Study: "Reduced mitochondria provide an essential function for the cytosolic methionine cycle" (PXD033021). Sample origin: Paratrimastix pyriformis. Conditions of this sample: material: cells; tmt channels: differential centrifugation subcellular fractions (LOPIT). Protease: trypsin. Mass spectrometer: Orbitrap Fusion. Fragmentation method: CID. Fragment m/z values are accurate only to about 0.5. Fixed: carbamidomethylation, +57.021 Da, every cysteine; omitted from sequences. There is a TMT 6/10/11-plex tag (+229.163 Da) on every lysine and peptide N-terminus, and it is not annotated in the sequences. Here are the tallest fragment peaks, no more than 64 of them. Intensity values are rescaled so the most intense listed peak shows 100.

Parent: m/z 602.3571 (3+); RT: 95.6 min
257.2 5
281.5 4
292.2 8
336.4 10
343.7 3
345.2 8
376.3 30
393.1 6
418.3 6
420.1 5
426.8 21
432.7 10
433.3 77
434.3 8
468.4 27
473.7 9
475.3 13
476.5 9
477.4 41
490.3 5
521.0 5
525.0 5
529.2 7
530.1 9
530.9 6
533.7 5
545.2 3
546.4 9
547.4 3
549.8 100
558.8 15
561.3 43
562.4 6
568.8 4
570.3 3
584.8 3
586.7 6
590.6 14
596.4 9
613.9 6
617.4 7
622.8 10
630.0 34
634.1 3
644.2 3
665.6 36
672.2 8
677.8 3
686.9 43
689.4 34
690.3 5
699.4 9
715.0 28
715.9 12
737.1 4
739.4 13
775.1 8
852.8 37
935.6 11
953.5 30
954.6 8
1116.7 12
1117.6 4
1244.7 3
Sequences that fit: {"AVEPILTYQQGK": "99%"}
Modifications: only the fixed ones | Chemical formula: C77[13C]8H139N17[15N]2O23 | Theoretical neutral mass: 1804.0500 Da | Intensity explained: 64% | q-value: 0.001
Interpreted peaks: y4(2+) = 345.2, y1 = 376.3, b6(2+) or y5(2+) = 426.8, y2 = 433.3, y2 13C = 434.3, b7-H2O(2+) or y6-H2O(2+) = 468.4, y6(2+) or b7(2+) = 477.4, b3 = 529.2, b8-H2O(2+) = 549.8, b8(2+) = 558.8, y3 = 561.3, y3 13C = 562.4, y8(2+) = 590.6, precursor-H2O(3+) = 596.4, b9-H2O(2+) = 613.9, b9(2+) = 622.8, y9-H2O(2+) = 630.0, b10(2+) = 686.9, y4 = 689.4, y4 13C = 690.3, b5 = 739.4, y6 or b7 = 953.5, b8 = 1116.7, b8 13C = 1117.6, b9 = 1244.7